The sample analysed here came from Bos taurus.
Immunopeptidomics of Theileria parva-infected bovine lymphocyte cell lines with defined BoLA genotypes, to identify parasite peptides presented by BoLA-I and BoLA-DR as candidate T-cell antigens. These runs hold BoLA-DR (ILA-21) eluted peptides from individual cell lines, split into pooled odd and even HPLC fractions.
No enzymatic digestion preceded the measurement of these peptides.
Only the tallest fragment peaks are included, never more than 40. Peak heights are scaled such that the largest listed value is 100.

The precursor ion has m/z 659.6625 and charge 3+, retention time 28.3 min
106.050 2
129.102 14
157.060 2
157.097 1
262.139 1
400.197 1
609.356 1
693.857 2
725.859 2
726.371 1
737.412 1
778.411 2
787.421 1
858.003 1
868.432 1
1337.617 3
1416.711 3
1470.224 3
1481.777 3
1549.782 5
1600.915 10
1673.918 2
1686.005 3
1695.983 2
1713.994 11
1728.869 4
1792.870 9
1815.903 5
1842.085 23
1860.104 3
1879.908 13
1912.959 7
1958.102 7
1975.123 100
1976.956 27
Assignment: PSGWVLSHM(ox)ENYKKRE, probability 0.90
Molecular formula: C87H133N25O26S | Theoretical neutral mass: 1975.9574 Da | Mass error: +4.2 ppm | Backbone bonds with an ion: 6 of 15 | From protein: Cytochrome c oxidase subunit 8A, mitochondrial (COX8A, P14622) | Species: Bos taurus | Order taken from the database: S7-E16
What each peak is: 157.097 -> a2, 693.857 -> y11-CH4SO^2, 725.859 -> y11^2, 868.432 -> y13^2, 1337.617 -> y10, 1549.782 -> y12, 1728.869 -> y14-CH4SO, 1792.870 -> y14, 1815.903 -> y15-CH4SO, 1879.908 -> y15, 1976.956 -> prec